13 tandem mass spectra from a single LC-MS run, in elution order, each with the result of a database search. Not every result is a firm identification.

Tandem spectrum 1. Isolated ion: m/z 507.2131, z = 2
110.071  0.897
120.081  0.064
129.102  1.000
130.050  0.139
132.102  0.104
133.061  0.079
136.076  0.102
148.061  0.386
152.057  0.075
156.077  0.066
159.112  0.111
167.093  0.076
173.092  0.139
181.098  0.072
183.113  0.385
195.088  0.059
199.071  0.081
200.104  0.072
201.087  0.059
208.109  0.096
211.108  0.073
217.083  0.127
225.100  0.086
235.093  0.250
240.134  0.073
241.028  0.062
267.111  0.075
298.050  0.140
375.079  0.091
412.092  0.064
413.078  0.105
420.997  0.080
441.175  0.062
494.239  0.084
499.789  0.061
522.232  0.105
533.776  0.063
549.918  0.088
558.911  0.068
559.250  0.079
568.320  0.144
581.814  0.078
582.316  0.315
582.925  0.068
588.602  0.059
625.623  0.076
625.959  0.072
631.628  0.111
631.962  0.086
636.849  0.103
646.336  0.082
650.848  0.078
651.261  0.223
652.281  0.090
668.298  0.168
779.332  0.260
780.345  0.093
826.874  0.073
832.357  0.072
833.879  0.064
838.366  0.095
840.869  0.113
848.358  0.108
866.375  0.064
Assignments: 110.071 is imm H | 130.050 is y1-H2O | 148.061 is y1 | 183.113 is a2 | 211.108 is b2 | 217.083 is y2-H2O | 235.093 is y2 | 441.175 is int. SSHE | 494.239 is a5 | 522.232 is b5 | 779.332 is b7 | 838.366 is a8 | 848.358 is b8-H2O | 866.375 is b8
Proposed peptide: [Gln->pyro-Glu]-QVSSHEQSE - 80%

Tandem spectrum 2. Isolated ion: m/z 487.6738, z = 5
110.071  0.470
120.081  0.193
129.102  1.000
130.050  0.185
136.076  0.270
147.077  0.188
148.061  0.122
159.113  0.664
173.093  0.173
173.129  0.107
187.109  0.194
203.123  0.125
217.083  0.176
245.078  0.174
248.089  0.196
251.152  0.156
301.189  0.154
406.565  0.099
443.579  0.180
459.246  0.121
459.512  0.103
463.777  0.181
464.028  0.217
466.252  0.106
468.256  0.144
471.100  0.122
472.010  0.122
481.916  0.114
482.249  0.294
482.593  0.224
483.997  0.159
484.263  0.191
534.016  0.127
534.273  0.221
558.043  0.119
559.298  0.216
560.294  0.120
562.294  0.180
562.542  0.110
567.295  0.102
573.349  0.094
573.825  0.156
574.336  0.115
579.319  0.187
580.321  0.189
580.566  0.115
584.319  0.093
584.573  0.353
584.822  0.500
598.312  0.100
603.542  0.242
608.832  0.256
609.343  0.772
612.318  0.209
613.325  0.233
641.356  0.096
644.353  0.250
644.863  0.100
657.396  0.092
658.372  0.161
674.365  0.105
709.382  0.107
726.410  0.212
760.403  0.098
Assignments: nothing assigned
Proposed peptide: no confident match

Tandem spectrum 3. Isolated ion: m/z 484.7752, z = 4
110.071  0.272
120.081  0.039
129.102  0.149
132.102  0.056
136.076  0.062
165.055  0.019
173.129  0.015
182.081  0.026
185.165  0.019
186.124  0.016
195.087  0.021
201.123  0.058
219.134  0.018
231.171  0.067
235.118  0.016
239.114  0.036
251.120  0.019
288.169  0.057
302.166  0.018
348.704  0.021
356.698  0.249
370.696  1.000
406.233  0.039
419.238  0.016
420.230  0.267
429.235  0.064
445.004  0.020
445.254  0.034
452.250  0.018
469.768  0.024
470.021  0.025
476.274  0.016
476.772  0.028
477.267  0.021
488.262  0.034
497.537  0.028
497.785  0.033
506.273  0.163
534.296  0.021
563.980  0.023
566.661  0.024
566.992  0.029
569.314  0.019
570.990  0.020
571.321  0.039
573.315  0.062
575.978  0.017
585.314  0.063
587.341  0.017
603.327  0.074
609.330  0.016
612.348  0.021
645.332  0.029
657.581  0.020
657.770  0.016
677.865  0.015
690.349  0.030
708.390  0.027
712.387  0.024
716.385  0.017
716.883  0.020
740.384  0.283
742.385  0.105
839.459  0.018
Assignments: 132.102 is y1 | 136.076 is imm Y | 201.123 is y2-H2O | 219.134 is y2 | 740.384 is y7 | 839.459 is y8
Proposed peptide: TLWYLPPLIVSLASYSL - 70%

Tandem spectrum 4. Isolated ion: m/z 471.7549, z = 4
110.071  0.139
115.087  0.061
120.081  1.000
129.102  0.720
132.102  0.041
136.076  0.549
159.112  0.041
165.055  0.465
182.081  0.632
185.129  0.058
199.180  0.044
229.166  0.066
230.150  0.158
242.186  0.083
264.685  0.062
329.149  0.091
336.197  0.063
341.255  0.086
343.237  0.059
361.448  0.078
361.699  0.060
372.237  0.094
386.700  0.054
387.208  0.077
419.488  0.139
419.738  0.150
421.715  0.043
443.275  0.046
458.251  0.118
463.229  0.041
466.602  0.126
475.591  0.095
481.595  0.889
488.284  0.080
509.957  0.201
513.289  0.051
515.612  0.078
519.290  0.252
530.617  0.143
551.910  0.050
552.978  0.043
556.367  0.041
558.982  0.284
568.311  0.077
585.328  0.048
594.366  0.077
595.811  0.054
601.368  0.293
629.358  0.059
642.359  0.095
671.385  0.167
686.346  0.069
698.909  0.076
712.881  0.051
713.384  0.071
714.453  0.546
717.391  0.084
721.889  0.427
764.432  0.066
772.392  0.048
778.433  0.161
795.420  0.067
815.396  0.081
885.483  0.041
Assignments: 120.081 is imm F | 136.076 is imm Y | 182.081 is y1 | 185.129 is int. IA | 242.186 is int. KI | 329.149 is y2 | 336.197 is b6 2+ | 372.237 is b3 | 481.595 is b13 3+ | 513.289 is b10-NH3 2+ | 519.290 is b14 3+ | 568.311 is b15 3+ | 671.385 is b6 | 712.881 is b13-H2O 2+ | 713.384 is b13-NH3 2+ | 721.889 is b13 2+ | 778.433 is b14 2+
Proposed peptide: RSKIADGSVKREDIFY - 90%
Modified residues: none; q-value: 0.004

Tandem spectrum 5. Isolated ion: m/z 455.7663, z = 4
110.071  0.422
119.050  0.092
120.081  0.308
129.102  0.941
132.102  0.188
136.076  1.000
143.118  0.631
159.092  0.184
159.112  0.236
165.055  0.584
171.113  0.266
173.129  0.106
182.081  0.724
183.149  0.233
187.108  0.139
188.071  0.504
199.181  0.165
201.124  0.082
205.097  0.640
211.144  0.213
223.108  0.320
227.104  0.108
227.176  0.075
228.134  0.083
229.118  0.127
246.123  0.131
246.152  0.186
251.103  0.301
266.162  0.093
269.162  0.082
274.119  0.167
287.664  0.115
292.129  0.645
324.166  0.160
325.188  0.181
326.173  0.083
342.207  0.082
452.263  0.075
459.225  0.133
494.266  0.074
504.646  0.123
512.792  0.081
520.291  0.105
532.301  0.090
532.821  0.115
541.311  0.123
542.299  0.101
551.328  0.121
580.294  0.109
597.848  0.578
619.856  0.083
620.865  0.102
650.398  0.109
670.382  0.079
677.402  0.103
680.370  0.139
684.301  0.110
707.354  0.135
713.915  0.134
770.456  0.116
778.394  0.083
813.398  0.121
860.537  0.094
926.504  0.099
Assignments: 110.071 is imm H | 136.076 is imm Y | 159.112 is a2 | 182.081 is y1 | 187.108 is b2 | 324.166 is b3 | 326.173 is int. VEP | 452.263 is b4 | 551.328 is b5 | 619.856 is b11-H2O 2+ | 680.370 is b6 | 713.915 is b13 2+ | 770.456 is b14 2+
Proposed peptide: SVHKVEPITKHIGLVY - 98%
Modified residues: none; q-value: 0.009

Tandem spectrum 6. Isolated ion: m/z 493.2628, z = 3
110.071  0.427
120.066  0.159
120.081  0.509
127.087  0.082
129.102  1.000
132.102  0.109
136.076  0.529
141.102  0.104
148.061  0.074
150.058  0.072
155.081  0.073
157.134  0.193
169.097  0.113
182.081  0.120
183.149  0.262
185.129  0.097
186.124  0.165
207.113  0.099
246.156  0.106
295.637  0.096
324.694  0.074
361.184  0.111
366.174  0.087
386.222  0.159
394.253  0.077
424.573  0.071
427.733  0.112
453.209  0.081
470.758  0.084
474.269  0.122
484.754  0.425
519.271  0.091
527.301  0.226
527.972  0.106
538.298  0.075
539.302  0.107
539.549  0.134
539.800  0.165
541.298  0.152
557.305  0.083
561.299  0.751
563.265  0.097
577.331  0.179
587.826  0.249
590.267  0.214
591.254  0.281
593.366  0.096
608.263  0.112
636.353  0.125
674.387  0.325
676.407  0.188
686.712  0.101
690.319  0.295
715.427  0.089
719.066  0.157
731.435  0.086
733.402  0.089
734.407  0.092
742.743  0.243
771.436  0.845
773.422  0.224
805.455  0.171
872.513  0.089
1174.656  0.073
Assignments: 110.071 is imm H | 246.156 is y2 | 295.637 is b5-H2O 2+ | 361.184 is y3 | 386.222 is y7 2+ | 453.209 is b4-H2O | 474.269 is y4 | 561.299 is y5 | 590.267 is b5-H2O | 591.254 is b5-NH3 | 674.387 is y6 | 690.319 is b6-NH3 | 771.436 is y7
Proposed peptide: QNVEHVPLSLDRA - 99%
Modified residues: none; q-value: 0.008

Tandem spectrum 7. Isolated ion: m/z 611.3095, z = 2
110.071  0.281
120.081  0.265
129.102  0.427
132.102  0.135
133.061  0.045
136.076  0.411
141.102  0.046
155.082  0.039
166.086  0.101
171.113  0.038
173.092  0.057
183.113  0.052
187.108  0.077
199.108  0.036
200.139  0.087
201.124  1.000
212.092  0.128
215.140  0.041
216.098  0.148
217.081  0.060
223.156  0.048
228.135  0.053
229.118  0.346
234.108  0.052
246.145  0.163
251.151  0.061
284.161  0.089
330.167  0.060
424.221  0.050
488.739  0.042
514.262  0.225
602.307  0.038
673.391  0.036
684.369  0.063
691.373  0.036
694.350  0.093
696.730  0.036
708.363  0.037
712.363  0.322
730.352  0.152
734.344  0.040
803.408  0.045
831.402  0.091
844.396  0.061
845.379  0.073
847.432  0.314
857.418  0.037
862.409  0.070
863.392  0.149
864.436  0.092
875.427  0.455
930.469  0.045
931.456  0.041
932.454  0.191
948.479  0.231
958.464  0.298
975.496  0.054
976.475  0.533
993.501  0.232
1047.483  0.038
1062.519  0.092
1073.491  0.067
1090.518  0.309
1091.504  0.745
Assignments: 132.102 is y1 | 136.076 is imm Y | 171.113 is int. PT-CO | 199.108 is int. PT | 201.124 is a2 | 216.098 is int. TN | 228.135 is y2-H2O | 229.118 is b2 | 246.145 is y2 | 330.167 is a3 | 424.221 is y7-NH3 2+ | 488.739 is b8 2+ | 514.262 is b4 | 602.307 is parent-H2O 2+ | 684.369 is a6 | 694.350 is b6-H2O | 708.363 is y6 | 712.363 is b6 | 847.432 is y7-NH3 | 857.418 is b7-H2O | 875.427 is b7 | 948.479 is a8 | 958.464 is b8-H2O | 975.496 is y8-H2O | 976.475 is b8 | 993.501 is y8 | 1062.519 is a9 | 1073.491 is b9-NH3 | 1090.518 is b9
Proposed peptide: DIERPTYTNL - 95%
Modified residues: none; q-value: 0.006

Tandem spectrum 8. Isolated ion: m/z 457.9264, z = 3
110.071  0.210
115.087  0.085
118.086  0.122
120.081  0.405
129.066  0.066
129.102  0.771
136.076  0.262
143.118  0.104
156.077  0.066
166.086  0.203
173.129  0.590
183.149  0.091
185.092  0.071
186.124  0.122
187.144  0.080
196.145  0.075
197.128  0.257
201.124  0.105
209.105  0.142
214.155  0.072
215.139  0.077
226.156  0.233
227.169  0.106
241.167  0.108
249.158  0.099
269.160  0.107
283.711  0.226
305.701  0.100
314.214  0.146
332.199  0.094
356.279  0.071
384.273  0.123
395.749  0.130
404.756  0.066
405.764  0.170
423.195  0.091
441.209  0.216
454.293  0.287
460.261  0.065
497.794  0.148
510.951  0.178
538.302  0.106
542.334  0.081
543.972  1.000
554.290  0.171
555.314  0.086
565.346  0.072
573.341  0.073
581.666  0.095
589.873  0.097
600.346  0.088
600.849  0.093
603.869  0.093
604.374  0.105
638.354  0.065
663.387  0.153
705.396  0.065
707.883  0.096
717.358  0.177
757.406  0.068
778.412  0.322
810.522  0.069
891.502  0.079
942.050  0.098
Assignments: 110.071 is imm H | 136.076 is imm Y | 186.124 is b2 | 269.160 is y2 | 314.214 is b3 | 423.195 is y4-H2O | 441.209 is y4 | 542.334 is b5 | 554.290 is y5 | 717.358 is y6
Proposed peptide: KGKDILYIGDHI - 99%
Modified residues: none; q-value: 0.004

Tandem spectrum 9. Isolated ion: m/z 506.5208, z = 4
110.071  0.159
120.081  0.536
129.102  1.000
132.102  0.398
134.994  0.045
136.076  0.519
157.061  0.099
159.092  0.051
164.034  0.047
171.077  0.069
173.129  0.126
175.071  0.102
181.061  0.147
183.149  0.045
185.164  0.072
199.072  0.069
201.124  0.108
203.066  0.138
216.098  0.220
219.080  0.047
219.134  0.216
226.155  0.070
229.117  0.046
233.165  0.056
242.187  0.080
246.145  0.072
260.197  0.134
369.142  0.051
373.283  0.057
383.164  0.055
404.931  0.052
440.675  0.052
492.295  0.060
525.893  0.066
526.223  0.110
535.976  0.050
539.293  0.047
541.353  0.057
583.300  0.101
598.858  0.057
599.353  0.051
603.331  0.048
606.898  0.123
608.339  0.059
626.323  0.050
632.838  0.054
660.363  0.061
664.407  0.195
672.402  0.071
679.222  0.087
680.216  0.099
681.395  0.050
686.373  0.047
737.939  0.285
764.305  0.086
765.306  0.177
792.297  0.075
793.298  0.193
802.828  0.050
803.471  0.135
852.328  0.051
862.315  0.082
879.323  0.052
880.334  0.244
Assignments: 120.081 is imm F | 132.102 is y1 | 199.072 is b2-NH3 | 216.098 is b2 | 242.187 is y2-H2O | 260.197 is y2 | 373.283 is y3 | 404.931 is y10 3+ | 492.295 is y12 3+ | 535.976 is y13 3+ | 603.331 is y15 3+ | 606.898 is y10 2+ | 664.407 is y11 2+ | 737.939 is y12 2+
Proposed peptide: SQSDMFDQRLQSKVLKL - 98%
Modified residues: none; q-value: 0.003

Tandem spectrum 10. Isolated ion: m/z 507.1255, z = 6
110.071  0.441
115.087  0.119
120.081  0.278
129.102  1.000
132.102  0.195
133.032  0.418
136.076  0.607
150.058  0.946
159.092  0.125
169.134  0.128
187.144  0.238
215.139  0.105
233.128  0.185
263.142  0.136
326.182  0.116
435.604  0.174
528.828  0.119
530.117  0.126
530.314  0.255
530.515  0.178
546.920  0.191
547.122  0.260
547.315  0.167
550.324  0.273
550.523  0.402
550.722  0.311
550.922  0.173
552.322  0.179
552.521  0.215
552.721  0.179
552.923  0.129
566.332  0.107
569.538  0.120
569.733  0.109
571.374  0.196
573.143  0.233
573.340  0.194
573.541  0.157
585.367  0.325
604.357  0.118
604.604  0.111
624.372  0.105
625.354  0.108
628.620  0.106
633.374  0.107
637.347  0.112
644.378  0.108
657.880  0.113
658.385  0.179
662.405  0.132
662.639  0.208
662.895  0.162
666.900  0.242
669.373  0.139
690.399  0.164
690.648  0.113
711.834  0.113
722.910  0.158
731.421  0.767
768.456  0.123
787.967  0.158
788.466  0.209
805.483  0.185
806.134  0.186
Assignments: 120.081 is imm F | 136.076 is imm Y | 150.058 is y1 | 263.142 is y2 | 528.828 is b8 2+ | 585.367 is b9 2+ | 658.385 is b10-NH3 2+ | 666.900 is b10 2+ | 722.910 is b11-NH3 2+ | 731.421 is b11 2+ | 787.967 is b12 2+ | 788.466 is b12 2+ isotope | 805.483 is b19 3+
Proposed peptide: QRLKFRLNLYELKEGRQIKPYTLM - 90%
Modified residues: none; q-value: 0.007

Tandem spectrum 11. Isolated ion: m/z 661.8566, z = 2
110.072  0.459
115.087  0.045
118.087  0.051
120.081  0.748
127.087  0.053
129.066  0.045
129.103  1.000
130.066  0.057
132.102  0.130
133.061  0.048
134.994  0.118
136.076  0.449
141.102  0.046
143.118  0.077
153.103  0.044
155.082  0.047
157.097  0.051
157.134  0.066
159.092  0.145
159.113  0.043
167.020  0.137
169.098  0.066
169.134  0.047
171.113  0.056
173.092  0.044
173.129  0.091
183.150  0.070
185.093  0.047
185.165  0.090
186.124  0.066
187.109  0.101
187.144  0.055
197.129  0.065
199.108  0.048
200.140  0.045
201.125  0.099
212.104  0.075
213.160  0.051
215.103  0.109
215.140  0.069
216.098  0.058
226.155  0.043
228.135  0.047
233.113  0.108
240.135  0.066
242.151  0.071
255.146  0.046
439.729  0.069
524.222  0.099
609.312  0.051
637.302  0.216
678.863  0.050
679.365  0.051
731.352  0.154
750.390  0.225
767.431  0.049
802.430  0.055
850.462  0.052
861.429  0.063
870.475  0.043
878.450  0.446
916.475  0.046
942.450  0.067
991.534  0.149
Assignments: 110.072 is imm H | 118.087 is y1 | 215.103 is y2-H2O | 233.113 is y2 | 439.729 is b8 2+ | 524.222 is b5 | 609.312 is a6 | 637.302 is b6 | 750.390 is b7 | 861.429 is b8-NH3 | 878.450 is b8 | 991.534 is b9
Proposed peptide: SANHNILQIVDV - 98%
Modified residues: none; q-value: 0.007

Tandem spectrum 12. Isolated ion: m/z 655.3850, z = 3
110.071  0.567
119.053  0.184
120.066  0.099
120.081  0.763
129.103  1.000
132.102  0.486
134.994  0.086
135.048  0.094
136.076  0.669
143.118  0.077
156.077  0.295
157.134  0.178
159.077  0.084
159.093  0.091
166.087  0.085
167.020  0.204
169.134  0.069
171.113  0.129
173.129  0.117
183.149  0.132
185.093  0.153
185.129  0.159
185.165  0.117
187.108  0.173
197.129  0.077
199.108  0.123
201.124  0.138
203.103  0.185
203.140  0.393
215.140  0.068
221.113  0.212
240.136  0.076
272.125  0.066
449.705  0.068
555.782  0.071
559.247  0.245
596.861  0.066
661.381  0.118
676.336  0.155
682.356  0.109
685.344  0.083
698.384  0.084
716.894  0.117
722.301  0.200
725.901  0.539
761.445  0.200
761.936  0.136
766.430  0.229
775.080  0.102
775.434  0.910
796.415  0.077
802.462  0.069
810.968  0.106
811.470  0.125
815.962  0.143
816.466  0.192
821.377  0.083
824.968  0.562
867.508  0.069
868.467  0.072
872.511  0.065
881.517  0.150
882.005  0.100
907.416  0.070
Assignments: 110.071 is imm H | 132.102 is y1 | 185.129 is y2-H2O | 203.103 is a2 | 203.140 is y2 | 596.861 is b11 2+ | 661.381 is b12 2+ | 716.894 is b13-H2O 2+ | 725.901 is b13 2+ | 766.430 is b14-H2O 2+ | 775.434 is b14 2+ | 815.962 is b15-H2O 2+ | 816.466 is b15-H2O 2+ isotope | 824.968 is b15 2+ | 872.511 is b16-H2O 2+ | 881.517 is b16 2+
Proposed peptide: ETLKKALTGHLEEVVLAL - 90%
Modified residues: none; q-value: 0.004

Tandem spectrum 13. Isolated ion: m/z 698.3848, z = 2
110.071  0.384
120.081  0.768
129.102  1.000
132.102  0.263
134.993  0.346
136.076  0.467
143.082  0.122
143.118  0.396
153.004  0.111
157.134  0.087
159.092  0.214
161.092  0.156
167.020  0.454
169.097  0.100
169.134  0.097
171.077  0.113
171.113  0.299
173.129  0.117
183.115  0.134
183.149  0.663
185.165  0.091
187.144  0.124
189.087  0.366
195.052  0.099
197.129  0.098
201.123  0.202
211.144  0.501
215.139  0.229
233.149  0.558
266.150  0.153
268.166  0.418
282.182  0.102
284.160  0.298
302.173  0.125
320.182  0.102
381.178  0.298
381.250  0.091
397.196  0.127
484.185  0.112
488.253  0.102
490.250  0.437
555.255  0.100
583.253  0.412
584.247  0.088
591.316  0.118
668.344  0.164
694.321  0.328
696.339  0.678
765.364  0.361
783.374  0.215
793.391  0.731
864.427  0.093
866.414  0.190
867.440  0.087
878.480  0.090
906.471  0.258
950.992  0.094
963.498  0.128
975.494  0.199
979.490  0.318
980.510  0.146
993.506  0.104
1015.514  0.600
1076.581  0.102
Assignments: 132.102 is y1 | 143.118 is a2 | 171.113 is b2 | 215.139 is y2-H2O | 233.149 is y2 | 266.150 is int. PPA | 268.166 is b3 | 302.173 is y3-H2O | 320.182 is y3 | 381.178 is int. PPAD | 381.250 is b4 | 484.185 is int. PPADC | 583.253 is int. PPADCV | 591.316 is int. PLPPAD | 864.427 is b9 | 963.498 is b10 | 1015.514 is y10 | 1076.581 is b11
Proposed peptide: AVPLPPADCVLSTL - 95%
Modified residues: none; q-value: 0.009

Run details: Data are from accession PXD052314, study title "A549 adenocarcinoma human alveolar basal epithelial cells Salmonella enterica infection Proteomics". The study's record names Escherichia coli and Homo sapiens. Sample details: strain: A549; material: cells. Digestion: none; peptides measured without protease treatment. The fragmentation method was HCD, and the measurements were made on Orbitrap Exploris 480.